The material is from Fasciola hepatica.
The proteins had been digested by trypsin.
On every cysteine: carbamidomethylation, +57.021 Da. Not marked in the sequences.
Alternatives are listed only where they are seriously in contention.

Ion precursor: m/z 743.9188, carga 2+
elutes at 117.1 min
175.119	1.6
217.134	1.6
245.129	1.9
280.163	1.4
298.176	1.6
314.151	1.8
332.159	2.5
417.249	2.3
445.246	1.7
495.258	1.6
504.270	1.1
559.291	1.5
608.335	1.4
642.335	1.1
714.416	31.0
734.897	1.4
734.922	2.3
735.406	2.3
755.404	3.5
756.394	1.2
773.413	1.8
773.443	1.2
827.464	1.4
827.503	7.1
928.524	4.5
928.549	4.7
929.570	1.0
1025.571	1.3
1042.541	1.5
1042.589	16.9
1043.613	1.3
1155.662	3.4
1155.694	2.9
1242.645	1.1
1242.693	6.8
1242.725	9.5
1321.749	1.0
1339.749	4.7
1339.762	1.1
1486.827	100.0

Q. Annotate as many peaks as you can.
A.
175.119 y1
417.249 y3
504.270 y4
714.416 y6
827.503 y7
928.549 y8
1042.589 y9
1155.662 y10
1242.693 y11
1339.762 y12
245.129 b2
332.159 b3
445.246 b4
559.291 b5
773.413 b7
1025.571 y9-NH3
1321.749 y12-H2O
314.151 b3-H2O
642.335 b6-H2O
755.404 b7-H2O
756.394 b7-NH3
217.134 a2
734.922 p-H2O²⁺
735.406 p-NH3²⁺
1486.827 p
298.176 internal PSL

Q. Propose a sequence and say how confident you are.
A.
1) FPSLNTLPLSLER (very high)

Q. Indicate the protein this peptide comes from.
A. Phosphotransferase (D915_000577, A0A4E0RNQ8), residues 14 to 26.